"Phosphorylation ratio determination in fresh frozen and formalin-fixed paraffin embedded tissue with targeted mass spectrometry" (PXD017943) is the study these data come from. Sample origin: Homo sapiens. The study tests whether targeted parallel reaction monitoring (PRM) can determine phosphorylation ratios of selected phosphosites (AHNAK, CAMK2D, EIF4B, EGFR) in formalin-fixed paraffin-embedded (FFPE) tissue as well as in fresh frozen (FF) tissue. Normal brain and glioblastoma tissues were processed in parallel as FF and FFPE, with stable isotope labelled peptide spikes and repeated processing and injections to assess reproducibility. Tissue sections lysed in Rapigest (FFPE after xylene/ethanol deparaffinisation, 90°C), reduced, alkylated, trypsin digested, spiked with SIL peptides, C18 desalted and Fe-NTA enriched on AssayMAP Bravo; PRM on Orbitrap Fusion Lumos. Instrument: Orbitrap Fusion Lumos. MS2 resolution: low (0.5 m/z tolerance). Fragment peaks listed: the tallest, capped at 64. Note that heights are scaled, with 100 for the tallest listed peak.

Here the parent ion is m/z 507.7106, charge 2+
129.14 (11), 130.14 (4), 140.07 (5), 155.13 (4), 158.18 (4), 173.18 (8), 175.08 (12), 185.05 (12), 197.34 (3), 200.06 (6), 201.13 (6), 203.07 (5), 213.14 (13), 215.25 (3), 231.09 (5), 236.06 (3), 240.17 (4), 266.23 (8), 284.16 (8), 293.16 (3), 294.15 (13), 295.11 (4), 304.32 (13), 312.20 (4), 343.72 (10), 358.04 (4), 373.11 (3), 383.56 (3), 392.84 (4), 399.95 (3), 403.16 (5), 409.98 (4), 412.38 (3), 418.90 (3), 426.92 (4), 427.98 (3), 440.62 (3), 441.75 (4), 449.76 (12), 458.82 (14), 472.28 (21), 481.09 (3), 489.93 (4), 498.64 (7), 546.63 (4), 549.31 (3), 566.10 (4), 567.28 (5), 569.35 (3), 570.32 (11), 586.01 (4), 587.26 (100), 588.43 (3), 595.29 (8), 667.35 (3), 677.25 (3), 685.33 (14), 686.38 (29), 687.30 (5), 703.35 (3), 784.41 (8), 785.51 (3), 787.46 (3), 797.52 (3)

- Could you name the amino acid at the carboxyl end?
  The residue is arginine (R).

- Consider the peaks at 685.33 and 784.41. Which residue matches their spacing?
  A gap of 99.08 fits valine (V), residue mass 99.07.

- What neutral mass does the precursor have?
  Using (m/z − 1.00728) × 2, the mass is 1013.407 Da.

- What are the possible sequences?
  ETVDS(ph)VER (near certain, 99%)

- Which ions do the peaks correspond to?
  m/z 175.08: y1 +R
m/z 304.32: y2 +E
m/z 570.32: y4 +S(ph)V
m/z 685.33: y5 +D
m/z 784.41: y6 +V
m/z 231.09: b2 +ET
m/z 158.18: y1-NH3
m/z 472.28: y4-H3PO4
m/z 587.26: y5-H3PO4
m/z 667.35: y5-H2O
m/z 294.15: y5-H3PO4++
m/z 686.38: y6-H3PO4
m/z 787.46: y7-H3PO4
m/z 213.14: b2-H2O
m/z 312.20: b3-H2O
m/z 458.82: precursor-H3PO4++
m/z 588.43: y5-H3PO4 isotope
m/z 687.30: y6-H3PO4 isotope
m/z 785.51: y6 isotope

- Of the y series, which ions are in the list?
  y1, y2, y4, y5 and y6.